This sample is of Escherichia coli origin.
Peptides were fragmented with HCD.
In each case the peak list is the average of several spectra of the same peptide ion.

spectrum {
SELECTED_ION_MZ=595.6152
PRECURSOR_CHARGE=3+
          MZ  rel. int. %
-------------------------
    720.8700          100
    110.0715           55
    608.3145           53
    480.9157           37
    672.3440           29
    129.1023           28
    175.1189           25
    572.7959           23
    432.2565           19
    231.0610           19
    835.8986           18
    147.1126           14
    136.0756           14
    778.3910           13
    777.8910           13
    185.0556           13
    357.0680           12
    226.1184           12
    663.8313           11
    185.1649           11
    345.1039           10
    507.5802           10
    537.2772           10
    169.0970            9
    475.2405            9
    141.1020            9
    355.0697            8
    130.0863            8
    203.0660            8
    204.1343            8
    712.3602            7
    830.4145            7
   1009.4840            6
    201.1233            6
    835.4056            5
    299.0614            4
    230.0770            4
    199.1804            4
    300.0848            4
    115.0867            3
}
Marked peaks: {"720.8700": "y12++", "608.3145": "y10++", "480.9157": "y12+++", "672.3440": "y11++", "175.1189": "y1", "572.7959": "y9++", "432.2565": "y3", "231.0610": "b2", "778.3910": "y13++ iso1", "777.8910": "y13++", "226.1184": "int PQ", "663.8313": "y11-NH3++", "345.1039": "b3", "537.2772": "y8++", "203.0660": "a2", "712.3602": "y12-NH3++", "830.4145": "y6", "835.4056": "y14++", "230.0770": "int DN"}
Sequence: N(deam)DNPQAASRPWDKER, probability 0.90; NDN(deam)PQAASRPWDKER, probability 0.10
The fragments leave the site open.
Modified residues: deamidation on N1; Formula: C74H113N25O27; Theoretical neutral mass: 1783.8238 Da; Explained intensity: 61%; Cleavages seen: 10 of 14; Protein match: 3-oxoacyl-[acyl-carrier-protein] synthase 2 (fabF, P0AAI5); Residues: 213-227; Taxon: Escherichia coli